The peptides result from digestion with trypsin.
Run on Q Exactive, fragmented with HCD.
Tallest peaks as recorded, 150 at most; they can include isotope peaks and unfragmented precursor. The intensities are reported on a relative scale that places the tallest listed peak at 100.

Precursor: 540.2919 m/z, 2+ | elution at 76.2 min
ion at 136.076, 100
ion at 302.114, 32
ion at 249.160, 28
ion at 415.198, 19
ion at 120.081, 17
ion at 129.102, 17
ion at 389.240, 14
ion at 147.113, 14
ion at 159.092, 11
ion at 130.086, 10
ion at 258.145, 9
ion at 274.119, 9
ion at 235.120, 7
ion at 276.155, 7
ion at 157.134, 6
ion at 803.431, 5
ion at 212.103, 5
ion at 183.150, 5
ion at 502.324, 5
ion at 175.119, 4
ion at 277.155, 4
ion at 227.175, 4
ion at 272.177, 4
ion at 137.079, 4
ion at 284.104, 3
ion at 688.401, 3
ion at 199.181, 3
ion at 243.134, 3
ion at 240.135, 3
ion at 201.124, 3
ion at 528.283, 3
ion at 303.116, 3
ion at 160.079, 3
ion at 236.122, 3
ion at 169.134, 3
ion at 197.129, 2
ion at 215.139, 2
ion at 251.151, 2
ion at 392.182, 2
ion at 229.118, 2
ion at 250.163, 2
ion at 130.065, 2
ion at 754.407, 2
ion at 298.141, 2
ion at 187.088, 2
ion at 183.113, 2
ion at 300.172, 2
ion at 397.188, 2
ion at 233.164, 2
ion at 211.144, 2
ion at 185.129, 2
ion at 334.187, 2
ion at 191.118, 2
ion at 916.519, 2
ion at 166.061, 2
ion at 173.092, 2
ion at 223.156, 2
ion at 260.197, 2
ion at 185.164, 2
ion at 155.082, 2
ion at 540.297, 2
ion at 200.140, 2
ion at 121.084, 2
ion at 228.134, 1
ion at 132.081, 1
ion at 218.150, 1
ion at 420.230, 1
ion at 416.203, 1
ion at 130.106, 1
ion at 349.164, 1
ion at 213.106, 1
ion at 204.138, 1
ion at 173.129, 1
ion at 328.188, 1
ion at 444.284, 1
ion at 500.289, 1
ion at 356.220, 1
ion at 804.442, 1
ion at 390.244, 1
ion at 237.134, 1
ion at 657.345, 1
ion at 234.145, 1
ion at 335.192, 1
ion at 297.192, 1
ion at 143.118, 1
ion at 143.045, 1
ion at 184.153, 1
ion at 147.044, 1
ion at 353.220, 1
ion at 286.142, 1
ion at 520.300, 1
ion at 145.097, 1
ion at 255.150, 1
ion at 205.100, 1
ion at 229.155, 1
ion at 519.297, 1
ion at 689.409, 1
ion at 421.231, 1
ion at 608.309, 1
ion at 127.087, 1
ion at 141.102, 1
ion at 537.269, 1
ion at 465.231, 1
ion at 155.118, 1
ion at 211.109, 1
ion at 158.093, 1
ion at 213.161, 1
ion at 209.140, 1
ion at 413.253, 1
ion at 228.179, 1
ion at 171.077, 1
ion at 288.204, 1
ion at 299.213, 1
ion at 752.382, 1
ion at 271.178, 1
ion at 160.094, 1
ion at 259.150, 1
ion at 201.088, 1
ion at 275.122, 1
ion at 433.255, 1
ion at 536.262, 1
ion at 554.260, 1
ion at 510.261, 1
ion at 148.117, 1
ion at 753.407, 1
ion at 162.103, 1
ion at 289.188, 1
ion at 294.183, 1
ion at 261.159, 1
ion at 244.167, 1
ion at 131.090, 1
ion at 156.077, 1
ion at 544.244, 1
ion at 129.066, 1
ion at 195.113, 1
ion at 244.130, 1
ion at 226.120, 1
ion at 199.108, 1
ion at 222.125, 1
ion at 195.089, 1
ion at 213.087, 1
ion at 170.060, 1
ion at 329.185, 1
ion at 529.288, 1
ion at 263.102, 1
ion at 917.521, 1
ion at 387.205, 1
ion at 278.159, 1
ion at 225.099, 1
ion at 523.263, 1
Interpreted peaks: 129.102 y1-18, 130.086 y1-17, 130.106 y1-18 13C, 131.090 y1-17 13C, 136.076 Imm-Y, 137.079 Imm-Y 13C, 147.113 y1, 148.117 y1 13C, 159.092 Imm-W, 160.094 Imm-W 13C, 199.181 internal-IL-28, 201.124 internal-LD-28, 215.139 internal-LE-28, 227.175 internal-IL, 228.179 internal-IL 13C, 229.118 internal-LD, 243.134 internal-LE, 249.160 a2, 250.163 a2 13C, 258.145 y2-18, 259.150 y2-18 13C, 272.177 internal-WI-28, 274.119 internal-DW-28, 275.122 internal-DW-28 13C, 276.155 y2, 277.155 b2, 278.159 b2 13C, 300.172 internal-WI, 302.114 internal-DW, 303.116 internal-DW 13C, 356.220 internal-ILE, 389.240 y3, 390.244 y3 13C, 392.182 b3, 413.253 internal-WIL, 415.198 internal-LDW, 416.203 internal-LDW 13C, 502.324 y4, 528.283 internal-LDWI, 529.288 internal-LDWI 13C, 688.401 y5, 689.409 y5 13C, 803.431 y6, 916.519 y7, 917.521 y7 13C
Peptide: YLDWILEK (99%)
Modified residues: none
Chemical formula: C53H78N10O14
Calculated mass: 1078.5699 Da
Matched intensity: 68%
Backbone bonds with an ion: 7 of 7
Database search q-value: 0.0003
Stretches of unproven order: none